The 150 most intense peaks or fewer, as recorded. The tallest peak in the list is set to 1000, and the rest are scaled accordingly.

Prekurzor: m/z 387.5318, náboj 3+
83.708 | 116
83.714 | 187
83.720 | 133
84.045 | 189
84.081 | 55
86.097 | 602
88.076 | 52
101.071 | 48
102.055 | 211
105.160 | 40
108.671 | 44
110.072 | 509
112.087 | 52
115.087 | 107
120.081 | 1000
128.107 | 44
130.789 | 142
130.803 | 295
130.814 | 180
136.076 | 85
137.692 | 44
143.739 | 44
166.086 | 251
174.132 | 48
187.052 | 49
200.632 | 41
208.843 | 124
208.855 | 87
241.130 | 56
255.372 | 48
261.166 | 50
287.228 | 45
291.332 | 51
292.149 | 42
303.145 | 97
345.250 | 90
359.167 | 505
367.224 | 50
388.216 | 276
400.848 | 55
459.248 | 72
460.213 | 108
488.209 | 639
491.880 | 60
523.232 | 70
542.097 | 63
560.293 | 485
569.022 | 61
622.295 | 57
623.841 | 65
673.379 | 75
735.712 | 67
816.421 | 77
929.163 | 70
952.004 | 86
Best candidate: RSDELTRHF 99%
Modifications: none
Chemical formula: C49H77N17O16
Calculated monoisotopic mass: 1159.5734 Da
Error: +0.1 ppm
Share of listed intensity explained: 58%
Bond coverage: 6 of 8
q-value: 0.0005
Residues the ladder does not order: R1-D3
Annotation: 84.05 (imm(E-H2O)), 86.10 (imm(L/I)), 102.06 (imm(E)), 110.07 (imm(H)), 112.09 (imm(R-NH3)), 120.08 (imm(F)), 166.09 (y1), 303.15 (y2), 359.17 (b3), 459.25 (y3), 460.21 (a4), 488.21 (b4), 560.29 (y4), 673.38 (y5)

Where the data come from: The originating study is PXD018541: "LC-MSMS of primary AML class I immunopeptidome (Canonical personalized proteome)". Organism of origin: Homo sapiens. Experimental condition: material: leukemic blasts; clinical group: acute myeloid leukemia; extract: MHC class I peptides. These peptides were analyzed without prior protease digestion. Recorded on Q Exactive HF.